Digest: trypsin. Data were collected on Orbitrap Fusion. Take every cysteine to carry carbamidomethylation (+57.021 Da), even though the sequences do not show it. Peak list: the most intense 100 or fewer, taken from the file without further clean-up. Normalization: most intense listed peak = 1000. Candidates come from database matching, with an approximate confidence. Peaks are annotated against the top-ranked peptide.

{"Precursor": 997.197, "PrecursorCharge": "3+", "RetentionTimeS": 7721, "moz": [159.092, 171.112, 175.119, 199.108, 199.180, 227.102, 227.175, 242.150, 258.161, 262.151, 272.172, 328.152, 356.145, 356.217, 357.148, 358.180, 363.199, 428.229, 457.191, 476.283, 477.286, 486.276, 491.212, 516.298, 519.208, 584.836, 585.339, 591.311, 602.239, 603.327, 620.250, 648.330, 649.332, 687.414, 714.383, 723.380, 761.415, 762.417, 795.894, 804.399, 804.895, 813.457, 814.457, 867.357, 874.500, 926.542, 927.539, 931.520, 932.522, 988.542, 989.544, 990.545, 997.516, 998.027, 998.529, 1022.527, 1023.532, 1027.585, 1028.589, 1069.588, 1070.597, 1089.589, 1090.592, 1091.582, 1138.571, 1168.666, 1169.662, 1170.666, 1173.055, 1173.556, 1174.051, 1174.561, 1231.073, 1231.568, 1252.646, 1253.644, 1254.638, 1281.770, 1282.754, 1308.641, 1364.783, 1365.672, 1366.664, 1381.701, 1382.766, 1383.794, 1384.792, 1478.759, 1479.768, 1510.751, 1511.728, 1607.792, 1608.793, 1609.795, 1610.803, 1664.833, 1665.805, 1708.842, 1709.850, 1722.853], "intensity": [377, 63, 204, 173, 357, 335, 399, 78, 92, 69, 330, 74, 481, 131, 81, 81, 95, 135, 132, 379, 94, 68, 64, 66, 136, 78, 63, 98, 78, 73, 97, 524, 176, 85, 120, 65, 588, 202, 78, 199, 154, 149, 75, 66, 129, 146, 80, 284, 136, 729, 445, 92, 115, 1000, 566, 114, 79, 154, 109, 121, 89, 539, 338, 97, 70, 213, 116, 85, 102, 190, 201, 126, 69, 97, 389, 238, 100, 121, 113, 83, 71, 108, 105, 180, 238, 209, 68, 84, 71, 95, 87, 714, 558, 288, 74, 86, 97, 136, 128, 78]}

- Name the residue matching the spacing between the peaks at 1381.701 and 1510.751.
  The peaks are 129.050 apart, matching glutamate (E) with residue mass 129.043.

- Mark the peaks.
  175.119 y1, 262.151 y2, 363.199 y3, 476.283 y4, 591.311 y5, 648.330 y6, 761.415 y7, 874.500 y8, 931.520 y9, 988.542 y10, 1089.589 y11, 1252.646 y12, 1381.701 y13, 1510.751 y14, 1607.792 y15, 804.399 y15^2, 1708.842 y16, 227.175 b2, 356.217 b3, 1069.588 b9, 1168.666 b10, 584.836 b10^2, 1364.783 b12-H2O, 199.180 a2, 171.112 GI internal, 199.108 TP internal, 227.102 EP internal, 328.152 TPE internal, 356.145 PEE internal, 358.180 PIM(ox) internal, 457.191 TPEE internal, 486.276 PIM(ox)K internal, 519.208 PEEY internal, 585.339 PIM(ox)KV internal, 714.383 PIM(ox)KVE internal, 357.148 PEE internal iso1, 477.286 y4 iso1, 649.332 y6 iso1, 762.417 y7 iso1, 804.895 y15^2 iso1, 932.522 y9 iso1, 989.544 y10 iso1, 990.545 y10 iso2, 1070.597 b9 iso1, 1090.592 y11 iso1, 1169.662 b10 iso1, 1170.666 b10 iso2, 1253.644 y12 iso1, 1254.638 y12 iso2, 1608.793 y15 iso1, 1609.795 y15 iso2, 1610.803 y15 iso3, 1709.850 y16 iso1

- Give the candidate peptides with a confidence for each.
  - LLEPIM(ox)KVEVITPEEYTGGIIGDLTSR (confident)
Probable co-eluting peptide: AGIWVDPTGCQHWIIDDGLEGYLSQR, charge 3, m/z 996.14; its peaks: 242.150 b3, 428.229 b4, 723.380 y6, 1022.527 y9, 1365.672 y12, 1664.833 y14